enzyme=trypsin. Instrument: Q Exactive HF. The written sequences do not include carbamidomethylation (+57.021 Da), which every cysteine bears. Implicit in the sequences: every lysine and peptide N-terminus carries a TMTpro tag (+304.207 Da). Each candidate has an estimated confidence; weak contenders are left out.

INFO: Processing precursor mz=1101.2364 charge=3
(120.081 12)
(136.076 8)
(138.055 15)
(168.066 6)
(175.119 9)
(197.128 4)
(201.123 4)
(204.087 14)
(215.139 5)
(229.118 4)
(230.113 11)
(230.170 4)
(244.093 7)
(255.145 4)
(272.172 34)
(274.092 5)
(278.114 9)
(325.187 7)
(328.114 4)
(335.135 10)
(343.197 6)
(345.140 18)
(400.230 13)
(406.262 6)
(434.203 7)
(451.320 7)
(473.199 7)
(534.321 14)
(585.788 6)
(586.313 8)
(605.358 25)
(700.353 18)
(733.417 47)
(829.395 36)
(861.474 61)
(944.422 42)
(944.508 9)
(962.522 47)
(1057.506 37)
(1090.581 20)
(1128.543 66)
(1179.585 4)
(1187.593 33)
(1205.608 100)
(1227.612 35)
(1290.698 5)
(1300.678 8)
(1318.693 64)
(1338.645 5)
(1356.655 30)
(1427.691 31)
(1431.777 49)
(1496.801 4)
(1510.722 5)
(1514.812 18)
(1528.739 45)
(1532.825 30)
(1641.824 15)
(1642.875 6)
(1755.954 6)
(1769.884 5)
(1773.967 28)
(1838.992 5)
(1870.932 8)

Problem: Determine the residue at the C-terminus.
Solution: R = arginine.

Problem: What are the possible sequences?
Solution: {"TQAQQTQDLLTQLTAEVAIDENWQPR": "high, 99%"}

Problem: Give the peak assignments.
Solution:
ion	m/z
y1	175.119
int(LT-18)	197.128
int(DL-28)	201.123
int(LT)	215.139
int(DL)	229.118
int(QT)	230.113
int(QD)	244.093
y2-17	255.145
y2	272.172
int(LTQ-18)	325.187
int(LTQ)	343.197
int(TQD)	345.140
y3	400.230
b1	406.262
int(QTQD)	473.199
b2	534.321
y4	586.313
b3	605.358
y5	700.353
b4	733.417
y6	829.395
b5	861.474
y7	944.422
b6-18	944.508
b6	962.522
y8	1057.506
b7	1090.581
y9	1128.543
b8-18	1187.593
b8	1205.608
y10	1227.612
a9	1290.698
b9-18	1300.678
b9	1318.693
y11-18	1338.645
y11	1356.655
y12	1427.691
b10	1431.777
y13-18	1510.722
b11-18	1514.812
y13	1528.739
b11	1532.825
y14	1641.824
b12-18	1642.875
b13-18	1755.954
y15	1769.884
b13	1773.967
y16	1870.932

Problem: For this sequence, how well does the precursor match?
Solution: The calculated m/z is 1101.2376, so the error is -1.1 ppm.